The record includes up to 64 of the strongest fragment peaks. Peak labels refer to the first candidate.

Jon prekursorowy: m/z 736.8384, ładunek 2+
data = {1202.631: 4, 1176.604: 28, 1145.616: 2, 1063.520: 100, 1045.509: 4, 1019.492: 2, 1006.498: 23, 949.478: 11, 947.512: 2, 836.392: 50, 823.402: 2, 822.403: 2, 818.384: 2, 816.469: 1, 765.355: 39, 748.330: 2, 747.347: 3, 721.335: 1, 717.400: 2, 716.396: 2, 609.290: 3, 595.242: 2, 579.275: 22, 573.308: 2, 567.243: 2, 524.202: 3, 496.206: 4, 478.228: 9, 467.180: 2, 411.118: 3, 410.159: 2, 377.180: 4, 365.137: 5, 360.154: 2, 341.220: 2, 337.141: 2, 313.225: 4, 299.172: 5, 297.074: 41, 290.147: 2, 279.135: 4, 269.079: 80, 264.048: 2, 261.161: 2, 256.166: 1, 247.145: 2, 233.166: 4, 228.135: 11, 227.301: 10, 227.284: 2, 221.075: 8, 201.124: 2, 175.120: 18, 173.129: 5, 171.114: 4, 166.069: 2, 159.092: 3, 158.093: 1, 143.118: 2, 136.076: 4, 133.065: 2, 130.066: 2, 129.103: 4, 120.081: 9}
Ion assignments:
y10+	1063.52
a2+	269.08
y7+	836.39
b2+	297.07
y6+	765.36
y11+	1176.60
y9+	1006.50
y5+	579.28
y1+	175.12
y8+	949.48
int IGG	228.14
y4+	478.23
F immonium	120.08
int GGLA	299.17
y3+	377.18
y10-H2O+	1045.51
int IG	171.11
int FI-CO	233.17
a5+	496.21
b5+	524.20
y6-H2O+	747.35
W immonium	159.09
b3+	410.16
y7-H2O+	818.38
y2+	290.15
int IG-CO	143.12
b4+	467.18
int IGGL	341.22
y6-NH3+	748.33
y3-NH3+	360.15
int FI	261.16
y1-NH3+	158.09
What it could be:
1. C[Methylthio]FIGGLAWTTSDR (confidence 99%)
Mods: methylthio (MMTS) blocking on C1
Theoretical neutral mass: 1471.6588 Da
Precursor error: +2.3 ppm
Intensity explained: 84%
Bond coverage: 11 of 12

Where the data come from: The sample material stems from Arabidopsis thaliana. Seedlings in ½ MS or nitrogen-free ½ MS overnight, 50 µM biotin 1 h; streptavidin pull-down, on-bead trypsin digestion; nanoLC C18 120 min gradient, Orbitrap Exploris 480 DDA with FAIMS (CV −45/−60/−75 V). Conditions of this sample: strain: Col-0; material: seedlings, 7-day-old; extract: streptavidin pull-down of biotinylated proteins, on-bead trypsin digest. The protein sample was treated with trypsin for digestion. Fragmentation by HCD; spectra measured on Orbitrap Exploris 480.